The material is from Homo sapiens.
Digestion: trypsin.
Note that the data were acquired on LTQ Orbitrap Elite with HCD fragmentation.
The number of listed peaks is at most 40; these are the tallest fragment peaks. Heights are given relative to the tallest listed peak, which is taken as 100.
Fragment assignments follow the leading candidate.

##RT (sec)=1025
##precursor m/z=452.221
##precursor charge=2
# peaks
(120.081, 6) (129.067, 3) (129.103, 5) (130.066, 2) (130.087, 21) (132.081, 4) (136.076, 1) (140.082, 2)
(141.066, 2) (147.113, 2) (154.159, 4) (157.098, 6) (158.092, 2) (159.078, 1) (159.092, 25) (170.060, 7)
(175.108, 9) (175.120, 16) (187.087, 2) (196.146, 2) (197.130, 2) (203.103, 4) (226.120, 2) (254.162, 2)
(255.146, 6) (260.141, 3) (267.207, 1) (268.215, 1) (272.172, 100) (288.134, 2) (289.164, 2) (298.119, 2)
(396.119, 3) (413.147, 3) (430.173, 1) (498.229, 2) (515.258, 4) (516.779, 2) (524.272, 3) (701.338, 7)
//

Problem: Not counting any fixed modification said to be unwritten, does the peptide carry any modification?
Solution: No.

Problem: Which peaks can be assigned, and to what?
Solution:
158.092	y1-17
159.092	W immonium
175.108	a2
175.120	y1
203.103	b2
254.162	y2-18
255.146	y2-17
260.141	internal TW-28
272.172	y2
288.134	internal TW
430.173	internal WQD
498.229	y4-17
515.258	y4
701.338	y5

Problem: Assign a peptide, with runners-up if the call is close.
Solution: TTWQDPR
Certainty: fairly high

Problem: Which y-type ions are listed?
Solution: y1, y2, y4 and y5.

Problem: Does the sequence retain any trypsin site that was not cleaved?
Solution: No, none.

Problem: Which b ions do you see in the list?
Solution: b2.

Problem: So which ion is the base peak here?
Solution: m/z 272.172 corresponds to y2, i.e. the last 2 residues (PR), charge 1+.